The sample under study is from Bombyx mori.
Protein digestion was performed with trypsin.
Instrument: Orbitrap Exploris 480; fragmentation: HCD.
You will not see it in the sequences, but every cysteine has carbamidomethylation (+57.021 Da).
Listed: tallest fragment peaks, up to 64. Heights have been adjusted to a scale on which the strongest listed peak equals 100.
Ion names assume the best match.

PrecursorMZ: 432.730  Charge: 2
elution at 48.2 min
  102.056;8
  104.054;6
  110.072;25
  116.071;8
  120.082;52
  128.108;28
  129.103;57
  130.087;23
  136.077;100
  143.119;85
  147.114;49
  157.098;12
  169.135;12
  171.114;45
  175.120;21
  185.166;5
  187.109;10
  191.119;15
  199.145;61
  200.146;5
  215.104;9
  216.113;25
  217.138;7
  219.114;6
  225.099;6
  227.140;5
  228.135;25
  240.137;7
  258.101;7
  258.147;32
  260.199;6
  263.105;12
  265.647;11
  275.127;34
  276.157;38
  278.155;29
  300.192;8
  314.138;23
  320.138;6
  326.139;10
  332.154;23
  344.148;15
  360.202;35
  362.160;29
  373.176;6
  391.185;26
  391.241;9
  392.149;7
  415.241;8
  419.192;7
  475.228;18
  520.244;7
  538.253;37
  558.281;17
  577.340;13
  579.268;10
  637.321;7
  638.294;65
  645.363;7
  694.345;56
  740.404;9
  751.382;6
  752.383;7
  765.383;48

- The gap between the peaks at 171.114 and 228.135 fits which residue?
  The gap comes to 57.021. The residue that fits is glycine (G), residue mass 57.021.

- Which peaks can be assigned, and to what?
  147.114  y1
276.157  y2
391.185  y3
538.253  y4
637.321  y5
694.345  y6
765.383  y7
171.114  b2
228.135  b3
129.103  y1-H2O
130.087  y1-NH3
258.147  y2-H2O
373.176  y3-H2O
520.244  y4-H2O
143.119  a2
392.149  int. FDE
102.056  immonium E
120.082  immonium F

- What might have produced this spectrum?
  VAGVFDEK
Estimated confidence: almost certain, 99%

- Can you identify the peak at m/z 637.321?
  m/z 637.321 is assigned as y5, that is, the last 5 residues (VFDEK), charge 1+.